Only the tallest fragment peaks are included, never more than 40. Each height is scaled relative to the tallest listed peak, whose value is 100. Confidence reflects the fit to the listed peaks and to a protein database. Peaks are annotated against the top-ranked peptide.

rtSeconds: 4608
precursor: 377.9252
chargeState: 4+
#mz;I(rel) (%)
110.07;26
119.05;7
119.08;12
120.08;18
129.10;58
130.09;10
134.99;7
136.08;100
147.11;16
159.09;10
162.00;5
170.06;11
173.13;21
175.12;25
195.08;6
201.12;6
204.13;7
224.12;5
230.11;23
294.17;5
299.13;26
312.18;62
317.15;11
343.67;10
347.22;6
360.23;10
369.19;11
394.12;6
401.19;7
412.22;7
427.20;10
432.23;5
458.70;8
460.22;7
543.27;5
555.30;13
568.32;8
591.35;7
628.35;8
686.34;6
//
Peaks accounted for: 175.12 (y1 +R), 312.18 (y2 +H), 427.20 (y3 +N(+0.98)), 555.30 (y4 +K), 686.34 (y5 +M), 343.67 (y5²⁺), 401.19 (y6²⁺ +D), 458.70 (y7²⁺ +D), 230.11 (b2 +TQ), 317.15 (b3 +S), 294.17 (y2-H2O), 299.13 (b3-H2O), 412.22 (b4-H2O), 173.13 (int(SI-CO)), 201.12 (int(SI)), 394.12 (int(YDD)), 110.07 (Imm-H), 136.08 (Imm-Y)
Top hit: TQSIYDDMKN(+0.98)HR
Estimated probability: 0.99
Modifications: deamidation on N10 | Molecular formula: C62H97N19O23S | Monoisotopic mass: 1507.6725 Da | Precursor mass error: -0.6 ppm | Explained intensity: 61% | Cleavages seen: 9 of 11 | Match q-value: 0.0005 | Observed mass: 1507.672 Da

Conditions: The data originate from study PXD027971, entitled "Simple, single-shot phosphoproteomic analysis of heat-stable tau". Species in the dataset: Macaca mulatta and Rattus norvegicus. The sample: material: dorsolateral prefrontal cortex; time: 25.3 years of age; age group: aged; extract: heat-stable fraction, total lysate (unenriched). The proteins underwent trypsin digestion. MS instrument: Q Exactive.